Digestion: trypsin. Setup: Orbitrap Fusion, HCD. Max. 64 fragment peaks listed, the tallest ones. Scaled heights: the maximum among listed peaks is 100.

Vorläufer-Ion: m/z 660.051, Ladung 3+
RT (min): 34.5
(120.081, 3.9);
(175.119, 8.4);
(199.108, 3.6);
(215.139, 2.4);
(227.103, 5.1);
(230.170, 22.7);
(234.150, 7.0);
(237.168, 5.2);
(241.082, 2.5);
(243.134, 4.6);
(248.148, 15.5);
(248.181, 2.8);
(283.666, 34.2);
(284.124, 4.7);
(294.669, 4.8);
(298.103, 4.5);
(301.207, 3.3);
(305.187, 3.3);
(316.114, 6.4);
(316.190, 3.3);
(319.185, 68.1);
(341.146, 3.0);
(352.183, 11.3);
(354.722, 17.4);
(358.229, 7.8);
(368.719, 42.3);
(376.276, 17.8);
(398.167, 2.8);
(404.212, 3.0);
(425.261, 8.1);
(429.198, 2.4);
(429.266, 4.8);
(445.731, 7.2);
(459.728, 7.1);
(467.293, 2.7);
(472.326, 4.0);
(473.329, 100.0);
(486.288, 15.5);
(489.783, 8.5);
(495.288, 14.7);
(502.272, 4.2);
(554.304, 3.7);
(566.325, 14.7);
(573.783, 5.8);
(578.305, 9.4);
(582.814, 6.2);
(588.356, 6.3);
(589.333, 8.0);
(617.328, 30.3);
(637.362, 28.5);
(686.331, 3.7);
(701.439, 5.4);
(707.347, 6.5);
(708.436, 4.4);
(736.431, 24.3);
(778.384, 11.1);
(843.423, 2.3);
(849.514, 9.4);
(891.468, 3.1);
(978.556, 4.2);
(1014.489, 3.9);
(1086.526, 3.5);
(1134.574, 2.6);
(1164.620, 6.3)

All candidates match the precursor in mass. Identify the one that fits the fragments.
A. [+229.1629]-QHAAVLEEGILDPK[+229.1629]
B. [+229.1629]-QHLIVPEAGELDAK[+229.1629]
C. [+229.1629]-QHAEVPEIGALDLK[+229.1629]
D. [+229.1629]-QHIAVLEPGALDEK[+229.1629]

The peptide is [+229.1629]-QHAAVLEEGILDPK[+229.1629] (A). Match counts for b and y ions: 21 for A, 4 for B, 6 for C and 4 for D.

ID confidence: 0.99
Fragment annotation: y2 at 473.329; b4^2+ at 319.185; b5^2+ at 368.719; b3^2+ at 283.666; b4 at 637.362; b5 at 736.431; whole tag at 230.170; y1 at 376.276; b2^2+ at 248.148; b3 at 566.325; b2 at 495.288; b6 at 849.514; b7^2+ at 489.783; b6^2+ at 425.261; b1 at 358.229; EEG internal at 316.114; y3 at 588.356; b9 at 1164.620; b9^2+ at 582.814; y4 at 701.439; y2^2+ at 237.168; LE internal at 243.134; EEG-18 internal at 298.103; a5 at 708.436; b7 at 978.556; b8^2+ at 554.304; a2 at 467.293; LE-28 internal at 215.139; LEEG internal at 429.198
Likely also present: [+229.1629]-AQGMPEGGGALAEGFQAR/3 at m/z 659.33, with y1 at 175.119; b2 at 429.266; b3 at 486.288; y5 at 578.305; b4 at 617.328; y6 at 707.347; y7 at 778.384; b6 at 843.423; y8 at 891.468; b9 at 1014.489